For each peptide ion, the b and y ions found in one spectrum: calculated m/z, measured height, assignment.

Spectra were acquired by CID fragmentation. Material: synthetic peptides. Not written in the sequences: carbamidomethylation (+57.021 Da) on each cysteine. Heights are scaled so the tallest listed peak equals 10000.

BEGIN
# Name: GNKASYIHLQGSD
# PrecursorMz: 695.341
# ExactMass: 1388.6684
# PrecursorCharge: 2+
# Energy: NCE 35
mz	Height	annotation
656.2998	10000	y6
556.7960	5801	b10²⁺
734.3832	5601	b7
1090.5164	5200	y10
1019.4792	5000	y9
609.8093	4299	y11²⁺
871.4421	3899	b8
621.2991	3601	b6
984.5261	3301	b9
628.8228	3101	b12²⁺
769.3839	3101	y7
932.4472	2300	y8
585.3067	2200	b11²⁺
371.2037	2100	b4
519.2409	1700	y5
406.1569	1600	y4
666.8307	1500	y12²⁺
458.2358	1000	b5
1112.5847	900	b10
300.1666	700	b3
492.7667	600	b9²⁺
436.2247	400	b8²⁺
1218.6113	300	y11
278.0983	200	y3
367.6952	200	b7²⁺
545.7618	200	y10²⁺
221.0768	100	y2
END

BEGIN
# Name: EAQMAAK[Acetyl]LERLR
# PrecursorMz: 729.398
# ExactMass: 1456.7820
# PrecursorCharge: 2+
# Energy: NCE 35
mz	Height	annotation
664.8770	10000	y11²⁺
444.3041	3201	y3
1283.6776	3201	b11
686.4308	1700	y5
288.2030	1300	y2
1170.5936	1300	b10
629.3585	1200	y10²⁺
885.4499	1000	b8
1014.4924	1000	b9
772.3658	900	b7
565.3292	800	y9²⁺
602.2603	800	b6
329.1456	700	b3
573.3467	700	y4
927.5734	700	y7
998.6105	700	y8
1129.6510	700	y9
531.2231	600	b5
856.5363	600	y6
428.7718	500	y6²⁺
443.2286	500	b8²⁺
499.8089	500	y8²⁺
460.1860	300	b4
464.2903	300	y7²⁺
585.8004	300	b10²⁺
642.3425	300	b11²⁺
1328.7467	300	y11
386.6866	100	b7²⁺
END

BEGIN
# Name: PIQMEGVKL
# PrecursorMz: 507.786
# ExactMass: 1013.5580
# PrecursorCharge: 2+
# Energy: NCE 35
mz	Height	annotation
442.2390	10000	b8²⁺
804.4284	2368	y7
755.3756	1578	b7
260.1969	1053	y2
470.2432	1053	b4
883.4706	1053	b8
339.2027	789	b3
416.2867	789	y4
676.3698	789	y6
211.1441	526	b2
459.2599	526	y8²⁺
545.3293	526	y5
599.2858	526	b5
656.3073	526	b6
917.5125	263	y8
END

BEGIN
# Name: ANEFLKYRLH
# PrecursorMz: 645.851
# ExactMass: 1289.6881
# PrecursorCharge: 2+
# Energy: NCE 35
mz	Height	annotation
588.3253	10000	y4
716.4202	8999	y5
1135.6259	5698	b9
829.5043	5298	y6
488.7900	3999	y7²⁺
575.2824	3899	b5
553.3113	3000	y8²⁺
425.2619	2800	y3
866.4407	2300	b7
610.3328	2100	y9²⁺
568.3166	2000	b9²⁺
976.5727	2000	y7
1022.5418	2000	b8
703.3774	1600	b6
315.1299	1500	b3
462.1983	1400	b4
511.7745	1300	b8²⁺
269.1608	900	y2
433.7240	500	b7²⁺
1105.6152	500	y8
186.0873	300	b2
352.1923	300	b6²⁺
415.2558	200	y6²⁺
END

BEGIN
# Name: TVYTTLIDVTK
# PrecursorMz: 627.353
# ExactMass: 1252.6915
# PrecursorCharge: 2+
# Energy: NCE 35
mz	Height	annotation
1053.5826	10000	y9
575.3399	2500	y5
527.2950	2300	y9²⁺
890.5193	2300	y8
462.2558	2100	y4
688.4240	1899	y6
789.4716	1899	y7
201.1234	1700	b2
364.1867	700	b3
679.3661	700	b6
792.4502	600	b7
465.2344	500	b4
248.1605	300	y2
347.2289	300	y3
566.2820	300	b5
1006.5455	300	b9
907.4771	200	b8
1107.5933	200	b10
END

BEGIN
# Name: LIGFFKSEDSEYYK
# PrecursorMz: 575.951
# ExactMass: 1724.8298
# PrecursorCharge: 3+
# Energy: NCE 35
mz	Height	annotation
750.3381	10000	y12²⁺
227.1754	400	b2
806.8801	300	y13²⁺
648.2932	200	y10²⁺
721.8273	200	y11²⁺
END

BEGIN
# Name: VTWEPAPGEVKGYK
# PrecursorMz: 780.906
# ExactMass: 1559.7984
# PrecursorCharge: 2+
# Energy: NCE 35
mz	Height	annotation
1045.5676	10000	y10
680.8484	2800	y12²⁺
877.4778	2100	y8
523.2875	1300	y10²⁺
731.3723	1200	y13²⁺
516.2453	1000	b4
1174.6102	700	y11
594.3610	400	y5
684.3351	400	b6
367.1976	300	y3
387.2027	300	b3
439.2425	300	y8²⁺
948.5149	300	y9
1360.6896	300	y12
1414.7002	300	b13
495.2926	200	y4
587.8088	200	y11²⁺
967.4520	200	b9
1066.5204	200	b10
707.8537	100	b13²⁺
723.4036	100	y6
1194.6154	100	b11
END

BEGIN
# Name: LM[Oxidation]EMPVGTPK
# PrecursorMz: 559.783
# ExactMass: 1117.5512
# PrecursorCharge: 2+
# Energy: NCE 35
mz	Height	annotation
858.4390	10000	y8
598.3559	4800	y6
729.3964	2300	y7
244.1656	2100	y2
521.2098	2000	b4
261.1267	1700	b2
390.1693	1700	b3
503.2408	1700	y9²⁺
875.4001	1200	b8
402.2347	600	y4
717.3310	600	b6
345.2133	300	y3
1005.4744	300	y9
501.3031	200	y5
774.3525	200	b7
END

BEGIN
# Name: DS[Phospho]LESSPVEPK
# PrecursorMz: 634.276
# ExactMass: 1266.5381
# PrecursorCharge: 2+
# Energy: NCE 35
mz	Height	annotation
569.3293	10000	y5
743.3934	8501	y7
244.1656	7300	y2
576.7628	6099	y10²⁺
656.3614	3999	y6
525.1592	3601	b4
373.2082	3301	y3
612.1913	3201	b5
1024.3871	3201	b9
872.4360	3000	y8
372.2003	800	y7²⁺
493.2637	800	y9²⁺
895.3445	800	b8
396.1166	600	b3
699.2233	600	b6
985.5201	600	y9
1121.4398	300	b10
283.0326	200	b2
436.7216	200	y8²⁺
472.2766	200	y4
796.2761	200	b7
END

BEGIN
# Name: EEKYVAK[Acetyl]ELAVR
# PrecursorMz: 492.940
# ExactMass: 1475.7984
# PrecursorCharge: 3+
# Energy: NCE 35
mz	Height	annotation
345.2245	10000	y3
587.3511	9502	y5
458.3085	7100	y4
379.2320	4399	y6²⁺
274.1874	3999	y2
414.7505	3201	y7²⁺
175.1190	1400	y1
229.6579	1200	y4²⁺
445.7346	1200	b7²⁺
566.7979	1100	b9²⁺
757.4567	1000	y6
720.3563	900	b6
294.1792	600	y5²⁺
602.3164	600	b10²⁺
609.8639	600	y10²⁺
464.2847	500	y8²⁺
510.2558	500	b8²⁺
275.6290	400	b4²⁺
651.8506	400	b11²⁺
649.3192	200	b5
674.3852	200	y11²⁺
259.0925	100	b2
545.8164	100	y9²⁺
828.4938	100	y7
END